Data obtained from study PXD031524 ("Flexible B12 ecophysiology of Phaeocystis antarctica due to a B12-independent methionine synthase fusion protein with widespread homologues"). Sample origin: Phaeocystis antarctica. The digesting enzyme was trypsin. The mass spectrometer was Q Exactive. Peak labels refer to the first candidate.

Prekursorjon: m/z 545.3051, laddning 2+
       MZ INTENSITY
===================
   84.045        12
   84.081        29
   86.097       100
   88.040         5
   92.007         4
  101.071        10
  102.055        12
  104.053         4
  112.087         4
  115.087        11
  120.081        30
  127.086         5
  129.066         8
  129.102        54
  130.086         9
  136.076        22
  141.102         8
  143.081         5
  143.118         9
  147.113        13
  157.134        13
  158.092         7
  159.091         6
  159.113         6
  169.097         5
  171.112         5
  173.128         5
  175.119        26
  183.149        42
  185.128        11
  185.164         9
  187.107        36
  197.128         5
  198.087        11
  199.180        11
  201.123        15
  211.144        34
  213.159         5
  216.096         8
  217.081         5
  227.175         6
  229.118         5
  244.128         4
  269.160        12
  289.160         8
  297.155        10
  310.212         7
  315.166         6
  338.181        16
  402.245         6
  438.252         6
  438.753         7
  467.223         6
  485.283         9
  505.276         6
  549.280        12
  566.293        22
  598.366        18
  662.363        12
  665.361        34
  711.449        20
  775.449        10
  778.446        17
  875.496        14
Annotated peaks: y1 (175.119), y2 (338.181), y3 (467.223), y4 (566.293), y5 (665.361), y6 (778.446), y7 (875.496), y7^2 (438.252), y1-NH3 (158.092), a1 (88.040), a2 (187.107), int(VPL) (310.212), immonium E-H2O (84.045), immonium L/I (86.097), immonium E (102.055), immonium R-NH3 (112.087), immonium Y (136.076)
Proposed sequence: DVPLVVEYR - 0.90
Mass error: +8.3 ppm | Organism: Phaeocystis antarctica | Measured neutral mass: 1088.596 Da